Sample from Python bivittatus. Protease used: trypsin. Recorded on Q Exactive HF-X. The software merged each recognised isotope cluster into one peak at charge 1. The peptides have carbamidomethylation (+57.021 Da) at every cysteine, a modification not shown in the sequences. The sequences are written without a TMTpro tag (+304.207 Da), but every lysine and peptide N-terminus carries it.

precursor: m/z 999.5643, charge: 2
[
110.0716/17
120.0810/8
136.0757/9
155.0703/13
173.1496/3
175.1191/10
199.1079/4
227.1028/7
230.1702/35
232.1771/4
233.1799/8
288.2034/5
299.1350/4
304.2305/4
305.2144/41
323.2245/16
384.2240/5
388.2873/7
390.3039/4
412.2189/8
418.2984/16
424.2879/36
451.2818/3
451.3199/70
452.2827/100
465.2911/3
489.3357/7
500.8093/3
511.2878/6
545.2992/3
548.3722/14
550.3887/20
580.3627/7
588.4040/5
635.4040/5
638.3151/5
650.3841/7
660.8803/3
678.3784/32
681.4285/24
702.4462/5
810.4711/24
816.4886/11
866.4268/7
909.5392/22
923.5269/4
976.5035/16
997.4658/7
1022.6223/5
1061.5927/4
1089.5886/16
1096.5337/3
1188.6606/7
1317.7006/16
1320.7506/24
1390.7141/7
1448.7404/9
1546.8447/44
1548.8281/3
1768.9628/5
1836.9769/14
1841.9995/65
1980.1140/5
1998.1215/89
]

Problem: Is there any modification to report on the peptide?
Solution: No, none to report.

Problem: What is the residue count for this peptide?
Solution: Residues: 12.

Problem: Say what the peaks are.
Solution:
ion	m/z
y1	451.3199
y2	550.3887
y3	681.4285
y4	810.4711
y5	909.5392
y6	1022.6223
y9	1320.7506
y9^2	660.8803
y11	1546.8447
b1	452.2827
b3	678.3784
b6	976.5035
b7	1089.5886
b8	1188.6606
b9	1317.7006
b10	1448.7404
a1	424.2879
a3	650.3841
a7	1061.5927
precursor	1998.1215
int(PE-CO)	199.1079
int(PE)	227.1028
int(PSN)	299.1350
int(PSNI)	412.2189
int(PSNIV)	511.2878
int(PEPSNI)	638.3151
imm(F)	120.0810
whole tag	305.2144

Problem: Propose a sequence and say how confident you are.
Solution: FPEPSNIVEMVK
Probability: 0.99

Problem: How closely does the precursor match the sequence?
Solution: From the calculated m/z, 999.5649, an error of -0.6 ppm follows.

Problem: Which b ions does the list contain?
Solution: b1, b3, b6, b7, b8, b9 and b10.

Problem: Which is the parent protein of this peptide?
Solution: Selenoprotein H (SELENOH, A0A9F2PLV8), residues 117 to 128.